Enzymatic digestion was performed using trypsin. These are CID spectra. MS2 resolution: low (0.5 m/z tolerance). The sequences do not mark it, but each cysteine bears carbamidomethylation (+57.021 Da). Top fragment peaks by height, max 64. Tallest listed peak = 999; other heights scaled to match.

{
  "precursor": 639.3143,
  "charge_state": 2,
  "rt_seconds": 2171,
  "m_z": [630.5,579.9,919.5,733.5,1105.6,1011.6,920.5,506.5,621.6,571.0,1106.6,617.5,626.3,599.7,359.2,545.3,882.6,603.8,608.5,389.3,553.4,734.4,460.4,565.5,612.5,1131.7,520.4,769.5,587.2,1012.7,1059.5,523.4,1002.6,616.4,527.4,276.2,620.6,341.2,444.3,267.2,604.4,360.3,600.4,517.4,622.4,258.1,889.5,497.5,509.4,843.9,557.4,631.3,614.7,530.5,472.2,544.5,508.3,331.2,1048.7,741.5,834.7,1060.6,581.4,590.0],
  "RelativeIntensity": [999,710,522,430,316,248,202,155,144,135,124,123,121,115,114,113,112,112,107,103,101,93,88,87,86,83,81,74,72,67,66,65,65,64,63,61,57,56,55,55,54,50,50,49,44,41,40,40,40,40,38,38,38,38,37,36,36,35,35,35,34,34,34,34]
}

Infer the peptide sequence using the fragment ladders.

The neutral mass calculated from the precursor m/z 639.3143 and charge 2+ is 1276.614 Da.

Reading from the C-terminal end, the y series starts at water plus a proton (19.018):
y2 276.2: +257.2 = a mass that would fit A + W, or C(+57.02) + P, or E + K/Q, or R + T
y3 389.3: +113.1 = L/I
y4 520.4: +131.1 = M
y6 733.5: +213.1 = a mass that would fit G + R, or N + V
y7 919.5: +186.0 = W
y8 1048.7: +129.2 = E
y9 1105.6: +56.9 = G
Last y ion to MH+: 172.0 = a mass that would fit A + T, or D + G

b series from the N-terminal end, starting value H+ (1.007):
b ion 359.2: +358.2 = a gap, left open
b ion 545.3: +186.1 = W
b ion 889.5: +344.2 = a gap, left open
b ion 1002.6: +113.1 = L/I
b ion 1131.7: +129.1 = E
The last b ion falls 127.9 short of MH+ minus water, which corresponds to K/Q

These singly charged ions give only part of the sequence: <172.0>GEW<213.1>MLE(K/Q). Leu and Ile weigh the same, so both are written L.

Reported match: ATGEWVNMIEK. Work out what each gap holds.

172.0 Da is AT, whose residues add up to 172.085.
213.1 Da is VN, whose residues add up to 213.111.
The whole peptide comes to 1276.612 Da, against 1276.614 measured.

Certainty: secure, 99%
Peak labels: p-H2O++ at 630.5; y7 at 919.5; y6 at 733.5; y9 at 1105.6; y7 M+1 at 920.5; y9 M+1 at 1106.6; y5-NH3 at 617.5; b6-H2O at 626.3; b4 at 359.2; b5 at 545.3; y3 at 389.3; y9++ at 553.4; y6 M+1 at 734.4; y7++ at 460.4; b10 at 1131.7; y4 at 520.4; b9 at 1002.6; b5-H2O at 527.4; y2 at 276.2; b4-H2O at 341.2; y2-H2O at 258.1; b8 at 889.5; a4 at 331.2; y8 at 1048.7